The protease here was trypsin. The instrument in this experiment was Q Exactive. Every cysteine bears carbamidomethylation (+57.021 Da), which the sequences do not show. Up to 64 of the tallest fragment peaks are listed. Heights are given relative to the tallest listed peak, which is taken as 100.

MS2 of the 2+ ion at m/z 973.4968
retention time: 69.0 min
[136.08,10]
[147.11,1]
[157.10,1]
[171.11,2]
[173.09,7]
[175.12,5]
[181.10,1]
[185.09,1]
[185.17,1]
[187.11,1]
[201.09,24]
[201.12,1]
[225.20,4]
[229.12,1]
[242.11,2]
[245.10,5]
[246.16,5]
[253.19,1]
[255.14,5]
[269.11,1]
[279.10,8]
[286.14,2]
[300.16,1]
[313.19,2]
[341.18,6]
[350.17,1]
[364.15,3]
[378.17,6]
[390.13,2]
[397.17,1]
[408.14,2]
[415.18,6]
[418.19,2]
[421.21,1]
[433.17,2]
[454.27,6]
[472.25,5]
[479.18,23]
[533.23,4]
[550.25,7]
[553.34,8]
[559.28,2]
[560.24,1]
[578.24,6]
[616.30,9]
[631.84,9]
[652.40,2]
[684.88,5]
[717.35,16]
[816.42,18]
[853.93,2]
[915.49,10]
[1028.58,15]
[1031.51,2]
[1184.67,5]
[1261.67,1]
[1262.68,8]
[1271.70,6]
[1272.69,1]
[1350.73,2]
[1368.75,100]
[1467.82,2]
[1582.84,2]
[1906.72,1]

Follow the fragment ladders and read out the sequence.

The precursor ion at m/z 973.4968 carries charge 2+, so its neutral mass is 1944.979 Da.

y series, C-terminal residue first, counted from water plus a proton (19.018):
y1 175.12: +156.10 = R
y2 246.16: +71.04 = A
y4 472.25: +226.09 = a gap consistent with E + P
y5 559.28: +87.03 = S
y6 616.30: +57.02 = G
y7 717.35: +101.05 = T
y8 816.42: +99.07 = V
y9 915.49: +99.07 = V
y10 1028.58: +113.09 = L/I
y ion 1184.67: +156.09 = a gap consistent with R, or G + V
y ion 1271.70: +87.03 = S
y ion 1368.75: +97.05 = P
y ion 1467.82: +99.07 = V
y ion 1582.84: +115.02 = D
Between the last y ion and the whole peptide (MH+): 363.15 = a stretch that the mass alone does not identify

From a start of one proton (1.007), the b ions read from the N-terminal end:
b2 201.09: +200.08 = a gap consistent with A + E
b3 364.15: +163.06 = Y
b4 479.18: +115.03 = D
b5 578.24: +99.06 = V
b ion 1031.51: +453.27 = a stretch that the mass alone does not identify

Putting the steps together: <200.08>YDVPS<156.09>LVVTGS<226.09>AR. This is not a full sequence. Any L could be I.

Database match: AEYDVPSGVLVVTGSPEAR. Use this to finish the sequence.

- AE: calculated 200.080, observed 200.08
- GV: calculated 156.090, observed 156.09
- PE: calculated 226.095, observed 226.09
The whole peptide comes to 1944.979 Da, against 1944.979 measured.

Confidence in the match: almost certain, 99%
Identified fragments:
| m/z | ion |
|---|---|
| 175.12 | y1 |
| 246.16 | y2 |
| 472.25 | y4 |
| 559.28 | y5 |
| 616.30 | y6 |
| 717.35 | y7 |
| 816.42 | y8 |
| 915.49 | y9 |
| 1028.58 | y10 |
| 1184.67 | y12 |
| 1271.70 | y13 |
| 1368.75 | y14 |
| 684.88 | y14++ |
| 1467.82 | y15 |
| 1582.84 | y16 |
| 201.09 | b2 |
| 364.15 | b3 |
| 479.18 | b4 |
| 578.24 | b5 |
| 1031.51 | b10 |
| 1350.73 | y14-H2O |
| 560.24 | b5-H2O |
| 173.09 | a2 |
| 550.25 | a5 |
| 157.10 | internal-GV |
| 185.09 | internal-PS |
| 201.12 | internal-VT |
| 242.11 | internal-PSG |
| 279.10 | internal-YD |
| 341.18 | internal-VPSG |
| 378.17 | internal-YDV |
| 390.13 | internal-EYD-H2O |
| 408.14 | internal-EYD |
| 454.27 | internal-PSGVL |
| 553.34 | internal-PSGVLV |
| 136.08 | imm Y |